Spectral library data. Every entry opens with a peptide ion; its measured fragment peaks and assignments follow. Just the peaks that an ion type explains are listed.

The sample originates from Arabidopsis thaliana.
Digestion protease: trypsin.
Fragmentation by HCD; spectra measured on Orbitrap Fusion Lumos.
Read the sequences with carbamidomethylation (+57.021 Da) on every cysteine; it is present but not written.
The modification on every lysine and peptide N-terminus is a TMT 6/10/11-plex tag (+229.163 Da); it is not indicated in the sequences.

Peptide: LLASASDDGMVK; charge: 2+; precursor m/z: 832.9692
230.170, 100 (intact tag)
315.260, 32 (a1)
343.255, 84 (b1)
376.276, 77 (y1)
428.344, 8 (a2)
456.339, 63 (b2)
475.345, 24 (y2)
499.382, 8 (a3)
527.376, 52 (b3)
614.409, 24 (b4)
663.407, 88 (y4)
667.433, 7 (b5-H2O)
685.446, 18 (b5)
772.480, 10 (b6)
778.433, 39 (y5)
823.964, 32 (precursor-H2O++)
887.505, 33 (b7)
893.461, 11 (y6)
980.492, 29 (y7)
1002.530, 50 (b8)
1051.528, 24 (y8)
1059.551, 14 (b9)
1138.561, 48 (y9)
1162.599, 11 (a10)
1190.593, 24 (b10)
1209.598, 50 (y10)
1289.662, 21 (b11)
1322.680, 41 (y11)
How sure: confident, 99%